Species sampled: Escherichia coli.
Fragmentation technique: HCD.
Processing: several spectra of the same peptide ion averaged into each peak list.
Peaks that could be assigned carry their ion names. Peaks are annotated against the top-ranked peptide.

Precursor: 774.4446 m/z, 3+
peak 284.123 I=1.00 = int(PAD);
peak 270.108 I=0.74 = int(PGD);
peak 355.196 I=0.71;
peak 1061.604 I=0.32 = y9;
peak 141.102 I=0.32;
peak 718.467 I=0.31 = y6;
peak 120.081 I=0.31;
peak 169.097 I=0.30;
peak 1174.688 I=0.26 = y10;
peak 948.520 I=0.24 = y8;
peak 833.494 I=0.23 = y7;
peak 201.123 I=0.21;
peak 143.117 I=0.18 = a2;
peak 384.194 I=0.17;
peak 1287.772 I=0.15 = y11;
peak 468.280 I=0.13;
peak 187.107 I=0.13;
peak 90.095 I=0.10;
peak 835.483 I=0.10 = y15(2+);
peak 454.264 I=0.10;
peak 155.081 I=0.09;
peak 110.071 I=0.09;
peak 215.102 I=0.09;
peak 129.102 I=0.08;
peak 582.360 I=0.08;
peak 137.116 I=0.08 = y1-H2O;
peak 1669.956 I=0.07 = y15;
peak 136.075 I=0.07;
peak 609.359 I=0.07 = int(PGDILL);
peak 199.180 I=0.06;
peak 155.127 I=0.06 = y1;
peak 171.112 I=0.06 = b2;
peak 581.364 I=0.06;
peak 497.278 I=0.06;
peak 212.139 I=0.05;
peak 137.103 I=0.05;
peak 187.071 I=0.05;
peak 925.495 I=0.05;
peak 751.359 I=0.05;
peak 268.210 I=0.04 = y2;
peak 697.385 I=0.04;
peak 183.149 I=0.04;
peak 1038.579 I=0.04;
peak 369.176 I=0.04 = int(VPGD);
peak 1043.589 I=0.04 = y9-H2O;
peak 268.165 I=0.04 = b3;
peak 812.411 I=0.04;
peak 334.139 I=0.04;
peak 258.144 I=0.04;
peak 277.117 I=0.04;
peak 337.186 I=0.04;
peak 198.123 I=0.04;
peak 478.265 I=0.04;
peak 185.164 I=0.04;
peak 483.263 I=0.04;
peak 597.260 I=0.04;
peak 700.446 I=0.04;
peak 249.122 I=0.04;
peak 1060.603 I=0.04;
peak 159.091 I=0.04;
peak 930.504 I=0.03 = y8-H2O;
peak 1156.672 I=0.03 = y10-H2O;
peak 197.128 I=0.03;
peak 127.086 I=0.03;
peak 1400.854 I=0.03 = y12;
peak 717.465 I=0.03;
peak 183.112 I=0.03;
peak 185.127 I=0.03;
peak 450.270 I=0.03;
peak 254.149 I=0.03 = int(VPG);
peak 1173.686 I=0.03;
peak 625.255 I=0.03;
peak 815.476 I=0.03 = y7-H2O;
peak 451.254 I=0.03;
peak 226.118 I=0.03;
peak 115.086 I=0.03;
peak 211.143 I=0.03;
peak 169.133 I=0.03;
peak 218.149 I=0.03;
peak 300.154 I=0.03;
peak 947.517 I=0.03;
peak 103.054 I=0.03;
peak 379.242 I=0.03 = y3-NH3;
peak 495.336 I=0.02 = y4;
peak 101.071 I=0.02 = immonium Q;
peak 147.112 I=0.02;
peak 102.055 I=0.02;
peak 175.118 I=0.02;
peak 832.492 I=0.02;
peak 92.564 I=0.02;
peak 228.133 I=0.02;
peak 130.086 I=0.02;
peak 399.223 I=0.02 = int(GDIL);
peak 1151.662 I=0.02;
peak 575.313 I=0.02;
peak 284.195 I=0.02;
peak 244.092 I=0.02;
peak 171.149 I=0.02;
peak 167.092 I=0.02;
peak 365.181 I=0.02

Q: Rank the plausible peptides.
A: GLPADVVPGDILLLDDGR(+10.01)VQLK(+8.01) (prob. 99%)